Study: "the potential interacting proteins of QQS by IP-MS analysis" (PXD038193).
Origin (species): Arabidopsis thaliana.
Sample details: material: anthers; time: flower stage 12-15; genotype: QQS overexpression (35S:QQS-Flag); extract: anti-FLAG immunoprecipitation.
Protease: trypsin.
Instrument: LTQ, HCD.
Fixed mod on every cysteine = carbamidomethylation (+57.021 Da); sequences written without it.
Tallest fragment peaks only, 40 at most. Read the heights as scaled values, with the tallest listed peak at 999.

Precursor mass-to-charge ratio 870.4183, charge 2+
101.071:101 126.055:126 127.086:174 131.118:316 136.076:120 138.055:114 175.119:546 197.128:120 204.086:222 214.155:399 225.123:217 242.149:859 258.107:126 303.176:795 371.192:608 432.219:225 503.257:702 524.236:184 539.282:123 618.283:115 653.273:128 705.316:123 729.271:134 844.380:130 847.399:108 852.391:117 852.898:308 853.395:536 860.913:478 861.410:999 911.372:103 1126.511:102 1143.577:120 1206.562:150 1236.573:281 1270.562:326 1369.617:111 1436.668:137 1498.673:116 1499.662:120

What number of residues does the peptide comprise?
15 amino acid residues.

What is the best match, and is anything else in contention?
LQEVGSCLSLETM(ox)EK - confident

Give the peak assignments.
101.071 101 immonium Q
126.055 126 ?
127.086 174 ?
131.118 316 ?
136.076 120 ?
138.055 114 ?
175.119 546 ?
197.128 120 ?
204.086 222 ?
214.155 399 a2
225.123 217 b2-NH3
242.149 859 b2
258.107 126 internal QE
303.176 795 ?
371.192 608 b3
432.219 225 ?
503.257 702 ?
524.236 184 y4
539.282 123 ?
618.283 115 ?
653.273 128 y5
705.316 123 ?
729.271 134 ?
844.380 130 ?
847.399 108 ?
852.391 117 ?
852.898 308 ?
853.395 536 y7
860.913 478 ?
861.410 999 p-H2O²⁺
911.372 103 ?
1126.511 102 y9
1143.577 120 ?
1206.562 150 y11-CH4SO
1236.573 281 ?
1270.562 326 y11
1369.617 111 ?
1436.668 137 ?
1498.673 116 y13
1499.662 120 ?

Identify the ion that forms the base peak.
m/z 861.410: p-H2O²⁺, the whole peptide after loss of water.